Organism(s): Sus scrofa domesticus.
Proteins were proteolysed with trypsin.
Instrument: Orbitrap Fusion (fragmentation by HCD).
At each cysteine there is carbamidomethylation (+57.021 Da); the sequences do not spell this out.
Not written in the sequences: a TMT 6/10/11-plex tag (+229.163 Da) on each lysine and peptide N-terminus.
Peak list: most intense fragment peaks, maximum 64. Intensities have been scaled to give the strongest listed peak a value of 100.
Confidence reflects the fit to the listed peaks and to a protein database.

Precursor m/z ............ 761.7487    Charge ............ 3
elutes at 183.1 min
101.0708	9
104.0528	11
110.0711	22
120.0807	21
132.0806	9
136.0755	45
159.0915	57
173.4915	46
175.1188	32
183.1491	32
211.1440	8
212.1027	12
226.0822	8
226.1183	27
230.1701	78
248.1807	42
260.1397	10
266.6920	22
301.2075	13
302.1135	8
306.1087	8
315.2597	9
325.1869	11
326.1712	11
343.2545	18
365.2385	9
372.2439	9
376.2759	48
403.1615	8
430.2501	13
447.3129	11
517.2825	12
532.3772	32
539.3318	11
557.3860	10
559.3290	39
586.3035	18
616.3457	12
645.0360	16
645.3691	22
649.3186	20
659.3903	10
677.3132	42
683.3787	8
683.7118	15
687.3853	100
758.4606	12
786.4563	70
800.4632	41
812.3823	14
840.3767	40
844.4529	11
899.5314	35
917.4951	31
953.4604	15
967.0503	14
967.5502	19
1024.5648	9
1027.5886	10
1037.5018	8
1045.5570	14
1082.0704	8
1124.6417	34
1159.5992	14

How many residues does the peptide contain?
It has 18 residues.

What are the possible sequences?
LTDQVMQNPQVLAALQER (confidence 99%)

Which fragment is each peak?
ion	m/z
b4	687.3853
whole tag	230.1701
b5	786.4563
y7	800.4632
b3	559.3290
y8	899.5314
y10	1124.6417
y1	175.1188
b6	917.4951
b1	343.2545
b7	1045.5570
b8	1159.5992
y5	616.3457
a5	758.4606
Imm-M	104.0528
internal-PQV	325.1869
y9	1027.5886
a4	659.3903
Imm-Q	101.0708
a1	315.2597

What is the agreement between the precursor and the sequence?
The calculated m/z is 761.7491, so the error is -0.6 ppm.

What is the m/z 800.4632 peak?
At m/z 800.4632 the ion is y7, which denotes the last 7 residues (LAALQER), charge 1+.